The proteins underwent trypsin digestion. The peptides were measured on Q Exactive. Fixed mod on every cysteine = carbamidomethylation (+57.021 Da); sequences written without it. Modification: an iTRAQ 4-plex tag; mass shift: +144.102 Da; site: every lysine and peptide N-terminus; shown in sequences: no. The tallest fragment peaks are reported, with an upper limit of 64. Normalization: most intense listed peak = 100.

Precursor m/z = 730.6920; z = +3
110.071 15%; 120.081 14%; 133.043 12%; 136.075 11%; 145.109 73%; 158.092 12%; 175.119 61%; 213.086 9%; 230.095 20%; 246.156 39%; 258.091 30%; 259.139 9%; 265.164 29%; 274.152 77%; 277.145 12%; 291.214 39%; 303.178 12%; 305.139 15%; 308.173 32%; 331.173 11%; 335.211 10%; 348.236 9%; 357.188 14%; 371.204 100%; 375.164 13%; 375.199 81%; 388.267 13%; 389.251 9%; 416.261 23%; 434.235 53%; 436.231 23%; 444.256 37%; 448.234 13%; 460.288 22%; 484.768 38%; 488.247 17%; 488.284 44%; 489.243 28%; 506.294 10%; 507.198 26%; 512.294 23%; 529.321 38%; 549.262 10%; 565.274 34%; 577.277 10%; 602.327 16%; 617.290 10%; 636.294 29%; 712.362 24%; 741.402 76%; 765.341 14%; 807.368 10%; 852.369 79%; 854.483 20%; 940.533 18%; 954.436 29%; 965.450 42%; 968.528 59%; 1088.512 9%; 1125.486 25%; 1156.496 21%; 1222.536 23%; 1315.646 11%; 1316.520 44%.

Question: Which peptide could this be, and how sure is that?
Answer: LRDPDINPCLSESDASTR, 99%

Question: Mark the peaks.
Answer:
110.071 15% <unknown>; 120.081 14% <unknown>; 133.043 12% <imm C(cam)>; 136.075 11% <unknown>; 145.109 73% <whole tag>; 158.092 12% <y1-NH3>; 175.119 61% <y1>; 213.086 9% <int DP>; 230.095 20% <int PC-CO>; 246.156 39% <unknown>; 258.091 30% <int PC>; 259.139 9% <y2-NH3>; 265.164 29% <b3++>; 274.152 77% <unknown>; 277.145 12% <unknown>; 291.214 39% <unknown>; 303.178 12% <unknown>; 305.139 15% <unknown>; 308.173 32% <unknown>; 331.173 11% <unknown>; 335.211 10% <unknown>; 348.236 9% <unknown>; 357.188 14% <unknown>; 371.204 100% <b5++>; 375.164 13% <unknown>; 375.199 81% <unknown>; 388.267 13% <unknown>; 389.251 9% <unknown>; 416.261 23% <unknown>; 434.235 53% <y4>; 436.231 23% <unknown>; 444.256 37% <unknown>; 448.234 13% <unknown>; 460.288 22% <unknown>; 484.768 38% <b7++>; 488.247 17% <unknown>; 488.284 44% <unknown>; 489.243 28% <unknown>; 506.294 10% <unknown>; 507.198 26% <unknown>; 512.294 23% <b3-NH3>; 529.321 38% <b3>; 549.262 10% <y5>; 565.274 34% <unknown>; 577.277 10% <unknown>; 602.327 16% <unknown>; 617.290 10% <unknown>; 636.294 29% <y6>; 712.362 24% <unknown>; 741.402 76% <b5>; 765.341 14% <y7>; 807.368 10% <unknown>; 852.369 79% <y8>; 854.483 20% <b6>; 940.533 18% <a7>; 954.436 29% <unknown>; 965.450 42% <y9>; 968.528 59% <b7>; 1088.512 9% <unknown>; 1125.486 25% <y10>; 1156.496 21% <unknown>; 1222.536 23% <y11>; 1315.646 11% <unknown>; 1316.520 44% <unknown>.